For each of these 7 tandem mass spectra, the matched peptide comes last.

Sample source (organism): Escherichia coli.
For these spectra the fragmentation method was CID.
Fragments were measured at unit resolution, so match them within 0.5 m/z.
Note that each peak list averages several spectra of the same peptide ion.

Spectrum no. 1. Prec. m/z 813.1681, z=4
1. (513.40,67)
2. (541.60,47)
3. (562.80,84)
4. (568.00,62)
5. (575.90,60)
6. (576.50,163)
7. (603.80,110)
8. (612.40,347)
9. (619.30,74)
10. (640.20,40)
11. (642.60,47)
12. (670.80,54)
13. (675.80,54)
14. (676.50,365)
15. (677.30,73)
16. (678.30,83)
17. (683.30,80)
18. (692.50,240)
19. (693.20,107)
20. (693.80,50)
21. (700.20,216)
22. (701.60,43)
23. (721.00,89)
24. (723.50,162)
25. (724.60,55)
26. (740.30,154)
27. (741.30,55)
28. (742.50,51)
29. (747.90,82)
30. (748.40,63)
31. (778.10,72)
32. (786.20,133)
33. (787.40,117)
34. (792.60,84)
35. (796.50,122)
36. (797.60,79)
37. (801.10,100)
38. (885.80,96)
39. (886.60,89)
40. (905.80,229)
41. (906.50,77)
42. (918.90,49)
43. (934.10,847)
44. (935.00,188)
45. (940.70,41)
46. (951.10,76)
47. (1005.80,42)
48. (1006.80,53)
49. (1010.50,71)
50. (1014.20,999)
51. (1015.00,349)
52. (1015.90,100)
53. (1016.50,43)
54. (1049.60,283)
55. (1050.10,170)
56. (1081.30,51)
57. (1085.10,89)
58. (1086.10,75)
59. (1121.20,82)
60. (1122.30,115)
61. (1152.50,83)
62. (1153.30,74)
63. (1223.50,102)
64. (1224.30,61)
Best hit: GGVNAVVHEFAAAC(+57.02)GC(+57.02)GIELSEAALPVKPAVR (good, 90%)
Bond coverage: 8 of 31 | Protein's organism: Escherichia coli
Interpreted peaks: 575.90 -> y11^2, 905.80 -> y17^2, 934.10 -> y18^2, 1014.20 -> y19^2, 676.50 -> y19^3, 1049.60 -> y20^2, 700.20 -> y20^3, 1085.10 -> y21^2, 1010.50 -> b10, 1152.50 -> b12, 1223.50 -> b13, 612.40 -> b13^2, 692.50 -> b14^2, 721.00 -> b15^2, 801.10 -> b16^2, 1153.30 -> b12 M+1, 1224.30 -> b13 M+1

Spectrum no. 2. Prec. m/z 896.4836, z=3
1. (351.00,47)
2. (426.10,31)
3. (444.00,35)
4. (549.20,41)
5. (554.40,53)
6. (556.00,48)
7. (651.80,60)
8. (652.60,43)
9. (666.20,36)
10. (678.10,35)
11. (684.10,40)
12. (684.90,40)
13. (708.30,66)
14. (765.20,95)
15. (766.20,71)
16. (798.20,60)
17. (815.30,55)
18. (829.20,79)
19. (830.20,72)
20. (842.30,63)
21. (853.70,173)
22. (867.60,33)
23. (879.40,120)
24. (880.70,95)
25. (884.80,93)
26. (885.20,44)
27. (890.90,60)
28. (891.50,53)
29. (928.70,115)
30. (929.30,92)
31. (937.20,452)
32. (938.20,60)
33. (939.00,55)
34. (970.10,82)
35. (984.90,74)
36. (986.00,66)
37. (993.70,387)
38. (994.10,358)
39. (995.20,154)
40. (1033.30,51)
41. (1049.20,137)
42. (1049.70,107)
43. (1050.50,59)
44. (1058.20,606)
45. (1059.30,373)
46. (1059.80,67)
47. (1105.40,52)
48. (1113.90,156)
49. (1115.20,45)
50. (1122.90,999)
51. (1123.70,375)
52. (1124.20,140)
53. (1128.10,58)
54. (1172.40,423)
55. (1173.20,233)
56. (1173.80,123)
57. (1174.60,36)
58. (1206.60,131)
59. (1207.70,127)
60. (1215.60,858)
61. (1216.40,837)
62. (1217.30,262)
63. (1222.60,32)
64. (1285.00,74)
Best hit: EKSVEELNTELLNLLREQFNLR (firm, 99%)
Bond coverage: 10 of 21 | Protein's organism: Escherichia coli
Interpreted peaks: 549.20 -> y4, 765.20 -> y12^2, 937.20 -> y15^2, 993.70 -> y16^2, 1058.20 -> y17^2, 1122.90 -> y18^2, 1172.40 -> y19^2, 1215.60 -> y20^2, 853.70 -> y21^3, 815.30 -> b7, 929.30 -> b8, 1049.20 -> y17-H2O^2, 1206.60 -> y20-H2O^2, 1113.90 -> y18-H2O^2 or y18-NH3^2

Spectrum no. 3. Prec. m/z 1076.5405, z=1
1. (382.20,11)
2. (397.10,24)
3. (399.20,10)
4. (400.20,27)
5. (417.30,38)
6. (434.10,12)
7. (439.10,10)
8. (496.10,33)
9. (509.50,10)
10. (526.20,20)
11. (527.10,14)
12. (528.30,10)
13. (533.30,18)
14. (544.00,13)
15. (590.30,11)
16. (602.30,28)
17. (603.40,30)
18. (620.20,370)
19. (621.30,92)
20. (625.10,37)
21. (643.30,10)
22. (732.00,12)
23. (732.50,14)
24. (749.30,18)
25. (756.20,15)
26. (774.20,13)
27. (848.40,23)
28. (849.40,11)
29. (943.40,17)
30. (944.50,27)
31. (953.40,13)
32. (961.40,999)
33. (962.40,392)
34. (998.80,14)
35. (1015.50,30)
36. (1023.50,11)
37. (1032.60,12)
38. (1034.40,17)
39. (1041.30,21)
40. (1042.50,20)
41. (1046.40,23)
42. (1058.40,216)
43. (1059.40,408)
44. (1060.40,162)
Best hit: DLVESVMQR (firm, 99%)
Bond coverage: 3 of 8 | Protein's organism: Escherichia coli
Interpreted peaks: 620.20 -> y5, 848.40 -> y7, 961.40 -> y8, 1058.40 -> parent-H2O, 1059.40 -> parent-NH3, 621.30 -> y5 M+1, 849.40 -> y7 M+1, 962.40 -> y8 M+1

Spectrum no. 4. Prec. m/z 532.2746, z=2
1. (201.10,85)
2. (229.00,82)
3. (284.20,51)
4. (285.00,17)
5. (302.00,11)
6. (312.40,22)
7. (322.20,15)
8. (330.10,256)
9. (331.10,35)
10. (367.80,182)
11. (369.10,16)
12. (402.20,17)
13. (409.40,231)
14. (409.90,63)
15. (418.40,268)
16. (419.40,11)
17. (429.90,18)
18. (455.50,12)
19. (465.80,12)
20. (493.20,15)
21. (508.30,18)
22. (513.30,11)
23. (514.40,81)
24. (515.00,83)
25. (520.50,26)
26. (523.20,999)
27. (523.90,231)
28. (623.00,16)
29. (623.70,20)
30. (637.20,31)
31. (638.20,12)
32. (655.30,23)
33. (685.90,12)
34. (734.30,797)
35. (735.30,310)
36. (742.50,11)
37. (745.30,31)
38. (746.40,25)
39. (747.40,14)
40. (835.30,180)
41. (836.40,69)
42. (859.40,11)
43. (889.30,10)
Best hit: DLTPEVSFR (firm, 99%)
Bond coverage: 3 of 8 | Protein's organism: Escherichia coli
Interpreted peaks: 734.30 -> y6, 367.80 -> y6^2, 835.30 -> y7, 418.40 -> y7^2, 229.00 -> b2, 330.10 -> b3, 655.30 -> b6, 201.10 -> a2, 409.40 -> y3 or y7-H2O^2, 523.20 -> parent-H2O^2, 735.30 -> y6 M+1, 836.40 -> y7 M+1

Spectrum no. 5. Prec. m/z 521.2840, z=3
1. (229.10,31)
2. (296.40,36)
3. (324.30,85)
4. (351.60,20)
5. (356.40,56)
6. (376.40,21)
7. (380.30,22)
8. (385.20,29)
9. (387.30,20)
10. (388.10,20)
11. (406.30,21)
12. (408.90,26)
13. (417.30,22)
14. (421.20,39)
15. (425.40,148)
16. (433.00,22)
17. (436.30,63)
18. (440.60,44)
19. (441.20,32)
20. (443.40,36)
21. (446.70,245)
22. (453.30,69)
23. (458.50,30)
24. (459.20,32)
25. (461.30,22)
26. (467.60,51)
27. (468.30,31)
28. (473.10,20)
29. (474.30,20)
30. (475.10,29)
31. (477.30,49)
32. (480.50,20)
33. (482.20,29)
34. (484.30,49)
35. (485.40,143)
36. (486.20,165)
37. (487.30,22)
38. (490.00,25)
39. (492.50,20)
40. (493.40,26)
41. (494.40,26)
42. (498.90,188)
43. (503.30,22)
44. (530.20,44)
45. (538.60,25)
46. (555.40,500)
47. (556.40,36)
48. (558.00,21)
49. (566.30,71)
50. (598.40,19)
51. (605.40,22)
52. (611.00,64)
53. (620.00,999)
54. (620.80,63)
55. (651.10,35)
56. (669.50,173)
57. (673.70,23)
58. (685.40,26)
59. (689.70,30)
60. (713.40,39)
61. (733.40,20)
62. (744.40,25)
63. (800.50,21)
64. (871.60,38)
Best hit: E(-18.01)LVELFFEEIRR (firm, 99%)
Bond coverage: 5 of 11 | Protein's organism: Escherichia coli
Interpreted peaks: 425.40 -> y6^2, 498.90 -> y7^2, 555.40 -> y8^2, 620.00 -> y9^2, 669.50 -> y10^2, 446.70 -> y10^3, 324.30 -> b3, 453.30 -> b4, 566.30 -> b5, 713.40 -> b6, 486.20 -> b8-H2O^2

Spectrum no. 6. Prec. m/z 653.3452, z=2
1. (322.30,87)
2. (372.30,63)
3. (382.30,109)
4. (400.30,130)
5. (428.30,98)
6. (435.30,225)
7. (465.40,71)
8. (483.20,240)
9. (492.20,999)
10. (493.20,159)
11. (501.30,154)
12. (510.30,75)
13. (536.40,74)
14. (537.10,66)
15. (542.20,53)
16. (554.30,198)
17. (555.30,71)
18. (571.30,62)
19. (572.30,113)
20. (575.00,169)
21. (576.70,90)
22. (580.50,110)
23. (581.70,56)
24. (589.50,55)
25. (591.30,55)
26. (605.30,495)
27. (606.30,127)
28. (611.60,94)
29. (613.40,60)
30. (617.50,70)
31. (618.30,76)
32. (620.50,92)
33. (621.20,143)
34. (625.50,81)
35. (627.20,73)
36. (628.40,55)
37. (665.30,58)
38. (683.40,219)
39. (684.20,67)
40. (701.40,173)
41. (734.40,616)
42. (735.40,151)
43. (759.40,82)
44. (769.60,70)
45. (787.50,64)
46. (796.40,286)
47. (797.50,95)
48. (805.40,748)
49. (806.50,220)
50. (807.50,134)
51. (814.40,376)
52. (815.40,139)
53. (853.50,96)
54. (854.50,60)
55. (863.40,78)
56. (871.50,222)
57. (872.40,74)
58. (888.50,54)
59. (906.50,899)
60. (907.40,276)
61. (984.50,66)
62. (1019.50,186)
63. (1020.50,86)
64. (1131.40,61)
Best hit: AGSALTAEIGLM(+15.99)R (firm, 99%)
Bond coverage: 9 of 12 | Protein's organism: Escherichia coli
Interpreted peaks: 322.30 -> y2, 435.30 -> y3, 492.20 -> y4, 605.30 -> y5, 734.40 -> y6, 805.40 -> y7, 906.50 -> y8, 1019.50 -> y9, 510.30 -> y9^2, 589.50 -> y11^2, 400.30 -> b5, 501.30 -> b6, 572.30 -> b7, 701.40 -> b8, 814.40 -> b9, 871.50 -> b10, 984.50 -> b11, 787.50 -> y7-H2O, 888.50 -> y8-H2O, 580.50 -> y11-H2O^2, 382.30 -> b5-H2O, 483.20 -> b6-H2O, 554.30 -> b7-H2O, 683.40 -> b8-H2O, 796.40 -> b9-H2O, 853.50 -> b10-H2O, 372.30 -> a5, 493.20 -> y4 M+1, 606.30 -> y5 M+1, 735.40 -> y6 M+1, 797.50 -> b9-H2O M+1, 806.50 -> y7 M+1, 815.40 -> b9 M+1, 854.50 -> b10-H2O M+1, 872.40 -> b10 M+1, 907.40 -> y8 M+1, 1020.50 -> y9 M+1

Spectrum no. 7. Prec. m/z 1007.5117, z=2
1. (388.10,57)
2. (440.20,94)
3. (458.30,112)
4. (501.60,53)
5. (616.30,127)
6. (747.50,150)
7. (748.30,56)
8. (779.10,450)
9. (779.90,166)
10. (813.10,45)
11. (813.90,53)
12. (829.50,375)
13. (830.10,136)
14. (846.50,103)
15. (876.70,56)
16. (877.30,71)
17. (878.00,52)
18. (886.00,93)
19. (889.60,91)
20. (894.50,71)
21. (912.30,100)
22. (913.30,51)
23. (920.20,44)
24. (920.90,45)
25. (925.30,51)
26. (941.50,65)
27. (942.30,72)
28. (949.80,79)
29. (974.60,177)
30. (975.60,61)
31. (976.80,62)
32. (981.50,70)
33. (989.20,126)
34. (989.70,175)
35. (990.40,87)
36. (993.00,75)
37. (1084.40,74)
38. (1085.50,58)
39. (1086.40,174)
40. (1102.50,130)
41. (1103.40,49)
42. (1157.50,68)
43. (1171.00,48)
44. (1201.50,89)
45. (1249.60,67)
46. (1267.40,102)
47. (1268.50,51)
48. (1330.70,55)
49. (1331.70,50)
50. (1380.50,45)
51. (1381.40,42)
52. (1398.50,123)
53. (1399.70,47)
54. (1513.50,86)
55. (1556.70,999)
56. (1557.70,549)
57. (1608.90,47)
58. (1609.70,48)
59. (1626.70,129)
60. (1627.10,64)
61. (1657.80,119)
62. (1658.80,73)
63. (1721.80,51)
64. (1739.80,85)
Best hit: DGALTPEEVQQVMDLLQK (firm, 99%)
Bond coverage: 13 of 17 | Protein's organism: Escherichia coli
Interpreted peaks: 388.10 -> y3, 616.30 -> y5, 747.50 -> y6, 846.50 -> y7, 974.60 -> y8, 1102.50 -> y9, 1201.50 -> y10, 1330.70 -> y11, 1556.70 -> y13, 779.10 -> y13^2, 1657.80 -> y14, 829.50 -> y14^2, 886.00 -> y15^2, 458.30 -> b5, 813.10 -> b8, 912.30 -> b9, 1267.40 -> b12, 1398.50 -> b13, 1513.50 -> b14, 1626.70 -> b15, 1739.80 -> b16, 1084.40 -> y9-H2O, 440.20 -> b5-H2O, 894.50 -> b9-H2O, 1249.60 -> b12-H2O, 1380.50 -> b13-H2O, 1721.80 -> b16-H2O, 913.30 -> b9 M+1, 975.60 -> y8 M+1, 1103.40 -> y9 M+1, 1268.50 -> b12 M+1, 1331.70 -> y11 M+1, 1381.40 -> b13-H2O M+1, 1399.70 -> b13 M+1, 1557.70 -> y13 M+1, 1658.80 -> y14 M+1